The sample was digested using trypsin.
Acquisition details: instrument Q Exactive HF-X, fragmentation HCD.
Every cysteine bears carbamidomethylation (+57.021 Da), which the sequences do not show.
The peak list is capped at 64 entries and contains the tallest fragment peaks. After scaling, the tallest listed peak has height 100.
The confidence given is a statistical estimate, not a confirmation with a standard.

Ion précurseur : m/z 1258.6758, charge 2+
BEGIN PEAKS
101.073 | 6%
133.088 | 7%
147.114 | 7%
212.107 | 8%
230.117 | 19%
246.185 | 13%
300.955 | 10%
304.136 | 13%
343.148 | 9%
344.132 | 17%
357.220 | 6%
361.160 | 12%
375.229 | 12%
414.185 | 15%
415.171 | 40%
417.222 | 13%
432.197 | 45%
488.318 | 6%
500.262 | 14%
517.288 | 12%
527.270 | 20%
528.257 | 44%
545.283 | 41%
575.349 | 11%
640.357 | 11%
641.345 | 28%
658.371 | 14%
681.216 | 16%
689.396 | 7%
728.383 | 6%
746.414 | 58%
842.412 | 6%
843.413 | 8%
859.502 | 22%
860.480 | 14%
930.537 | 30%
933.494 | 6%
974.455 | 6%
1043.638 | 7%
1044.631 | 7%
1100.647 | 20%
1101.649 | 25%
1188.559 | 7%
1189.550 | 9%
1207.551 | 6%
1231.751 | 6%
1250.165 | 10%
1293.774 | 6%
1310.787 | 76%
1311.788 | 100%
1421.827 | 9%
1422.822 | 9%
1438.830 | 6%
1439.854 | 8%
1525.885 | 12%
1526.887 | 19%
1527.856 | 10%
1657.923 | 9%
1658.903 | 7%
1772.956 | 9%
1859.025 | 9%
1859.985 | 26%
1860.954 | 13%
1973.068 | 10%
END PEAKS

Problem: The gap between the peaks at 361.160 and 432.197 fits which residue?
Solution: The residue matching the gap of 71.037 is alanine (A), residue mass 71.037.

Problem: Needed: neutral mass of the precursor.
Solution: Neutral mass = 2 × (m/z − 1.00728) = 2515.337 Da.

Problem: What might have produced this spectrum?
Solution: QTMAIISDMSQPLGLAIGNSLEVK (confidence 99%)

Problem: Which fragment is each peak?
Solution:
y13+ isotope 1311.788
y13+ 1310.787
y7+ 746.414
b4+ 432.197
b5-NH3+ 528.257
b5+ 545.283
b4-NH3+ 415.171
y9+ 930.537
b6-NH3+ 641.345
y11+ isotope 1101.649
y8+ 859.502
b5-H2O+ 527.270
y11+ 1100.647
b2+ 230.117
y15+ isotope 1526.887
b3-NH3+ 344.132
b4-H2O+ 414.185
b6+ 658.371
TMA internal 304.136
y2+ 246.185
TMAI internal 417.222
b3+ 361.160
y3+ 375.229
y15+ 1525.885
a5+ 517.288
b6-H2O+ 640.357
y5+ 575.349
precursor-NH3++ 1250.165
y14-NH3+ isotope 1422.822
y14-NH3+ 1421.827
b3-H2O+ 343.148
b11-NH3+ 1189.550
b2-H2O+ 212.107
b11-H2O+ 1188.559
y6+ 689.396
y1+ 147.114
y4+ 488.318
y3-H2O+ 357.220
b9-NH3+ 974.455
a1+ 101.073
b8-H2O+ 842.412

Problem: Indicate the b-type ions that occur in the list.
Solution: b2, b3, b4, b5 and b6.